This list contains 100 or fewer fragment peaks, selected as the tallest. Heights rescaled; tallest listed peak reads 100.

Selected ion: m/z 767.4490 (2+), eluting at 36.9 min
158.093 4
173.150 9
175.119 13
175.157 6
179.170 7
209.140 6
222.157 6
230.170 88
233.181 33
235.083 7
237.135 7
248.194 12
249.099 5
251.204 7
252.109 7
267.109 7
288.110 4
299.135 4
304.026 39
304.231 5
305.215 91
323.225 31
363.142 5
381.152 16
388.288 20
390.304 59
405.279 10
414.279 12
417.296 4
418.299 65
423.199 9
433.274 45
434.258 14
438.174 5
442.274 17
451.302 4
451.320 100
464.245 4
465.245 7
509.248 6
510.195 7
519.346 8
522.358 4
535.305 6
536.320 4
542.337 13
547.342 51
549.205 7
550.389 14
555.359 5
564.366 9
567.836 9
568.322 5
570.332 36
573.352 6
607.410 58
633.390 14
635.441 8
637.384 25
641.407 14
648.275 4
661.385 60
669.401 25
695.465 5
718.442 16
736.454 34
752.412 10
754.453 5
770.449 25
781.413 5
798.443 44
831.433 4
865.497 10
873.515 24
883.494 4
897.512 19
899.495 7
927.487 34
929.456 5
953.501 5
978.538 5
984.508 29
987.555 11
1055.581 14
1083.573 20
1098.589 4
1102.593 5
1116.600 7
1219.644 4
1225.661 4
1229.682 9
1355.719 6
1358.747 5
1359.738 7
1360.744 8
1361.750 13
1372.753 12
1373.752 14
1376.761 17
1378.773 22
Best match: [+304.2071]-IENHEGVK[+304.2071]
Match probability: 99%
Next best: n/a
Modifications: a TMTpro tag on the N-terminus and a TMTpro tag on K8
Chemical formula: C55[13C]14H114N14[15N]4O20
Matched intensity: 50%
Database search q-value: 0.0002
Protein: Pyruvate kinase PKLR (Pklr, P12928)
Precursor neutral mass: 1532.883 Da
Order not fixed by the main ion series: none
Peak identities: 305.215 cleaved tag, 363.142 int(ENH-H2O), 381.152 int(ENH), 390.304 a1, 418.299 b1, 423.199 int(HEGV), 438.174 int(NHEG), 451.320 y1, 464.245 b5 2+, 510.195 int(ENHE), 519.346 a2, 547.342 b2, 550.389 y2, 607.410 y3, 633.390 a3, 661.385 b3, 718.442 y4-H2O, 736.454 y4, 770.449 a4, 781.413 b4-NH3, 798.443 b4, 873.515 y5, 899.495 a5, 927.487 b5, 984.508 b6, 987.555 y6, 1055.581 a7, 1083.573 b7, 1098.589 y7-H2O, 1116.600 y7

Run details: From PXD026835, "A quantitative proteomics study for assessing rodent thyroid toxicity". The sample originates from Rattus norvegicus. The sample: strain: Wistar (RjHan:WI), male; material: liver; fraction: 1. Digestion: trypsin. The measurements used Q Exactive HF as the mass spectrometer and HCD for fragmentation.